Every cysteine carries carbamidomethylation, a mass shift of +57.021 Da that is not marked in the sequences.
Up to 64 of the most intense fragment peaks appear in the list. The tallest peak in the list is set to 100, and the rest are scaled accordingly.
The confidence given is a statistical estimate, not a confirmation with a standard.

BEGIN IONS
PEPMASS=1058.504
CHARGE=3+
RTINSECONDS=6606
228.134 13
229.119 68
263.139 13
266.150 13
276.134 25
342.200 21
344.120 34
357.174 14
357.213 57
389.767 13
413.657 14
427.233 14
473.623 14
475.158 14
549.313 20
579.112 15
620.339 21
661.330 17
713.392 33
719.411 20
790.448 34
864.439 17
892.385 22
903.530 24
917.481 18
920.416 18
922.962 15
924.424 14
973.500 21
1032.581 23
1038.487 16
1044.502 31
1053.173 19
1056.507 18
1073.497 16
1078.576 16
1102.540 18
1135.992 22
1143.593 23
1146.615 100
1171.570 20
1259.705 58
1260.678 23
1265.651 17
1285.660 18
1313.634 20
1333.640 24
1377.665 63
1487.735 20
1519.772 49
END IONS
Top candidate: [+43.0058]-GQDMETEAHQNKLEEMINELAVAMTAVK
Estimated confidence: 90%
Modified residues: carbamylation on the N-terminus | Molecular formula: C131H217N37O48S3 | Calculated monoisotopic mass: 3172.4839 Da | Bond coverage: 13 of 27 | Taxon: Homo sapiens | Measured neutral mass: 3172.490 Da
Labelled peaks:
  549.31 y5
  620.34 y6
  719.41 y7
  790.45 y8
  903.53 y9
  1032.58 y10
  1146.62 y11
  1259.71 y12
  1519.77 y14
  1285.66 y23 2+
  344.12 b3
  475.16 b4
  892.39 b15 2+
  1135.99 b19 2+
  266.15 y5-H2O 2+

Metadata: Organism: Homo sapiens. Sample conditions: material: lung tissue; clinical group: lung adenocarcinoma tumor; method: nanoLC-MS/MS, Q Exactive Plus, data-dependent, label-free. Proteins were cut into peptides with trypsin. Tandem mass spectra were obtained by HCD.